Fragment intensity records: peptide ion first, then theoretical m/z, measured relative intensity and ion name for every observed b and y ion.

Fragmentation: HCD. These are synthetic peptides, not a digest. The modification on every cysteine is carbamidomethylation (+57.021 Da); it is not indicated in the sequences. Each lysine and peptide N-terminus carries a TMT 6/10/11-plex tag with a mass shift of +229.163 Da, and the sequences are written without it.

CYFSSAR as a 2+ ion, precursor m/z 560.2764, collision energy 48
m/z 874.397 I 1 b5
m/z 787.365 I 2 b4
m/z 730.352 I 2 y6
m/z 700.333 I 4 b3
m/z 567.289 I 3 y5
m/z 553.264 I 23 b2
m/z 420.220 I 5 y4
m/z 390.201 I 57 b1
m/z 333.188 I 5 y3
m/z 284.148 I 9 y5++
m/z 246.156 I 9 y2
m/z 175.119 I 100 y1

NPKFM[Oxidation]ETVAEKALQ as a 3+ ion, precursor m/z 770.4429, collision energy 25
m/z 1088.651 I 4 y8
m/z 1082.126 I 85 b13++
m/z 987.604 I 4 y7
m/z 888.535 I 27 y6
m/z 817.498 I 12 y5
m/z 811.437 I 12 b10++
m/z 746.915 I 15 b9++
m/z 711.397 I 42 b8++
m/z 688.456 I 8 y4
m/z 661.863 I 15 b7++
m/z 611.339 I 15 b6++
m/z 546.817 I 15 b5++
m/z 473.300 I 15 b4++
m/z 260.160 I 100 y2
m/z 147.076 I 100 y1

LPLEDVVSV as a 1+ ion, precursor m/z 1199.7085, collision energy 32
m/z 1082.630 I 12 b8
m/z 995.597 I 38 b7
m/z 896.529 I 50 b6
m/z 857.461 I 12 y8
m/z 797.461 I 100 b5
m/z 682.434 I 22 b4
m/z 553.391 I 15 b3
m/z 440.307 I 7 b2
m/z 343.254 I 83 b1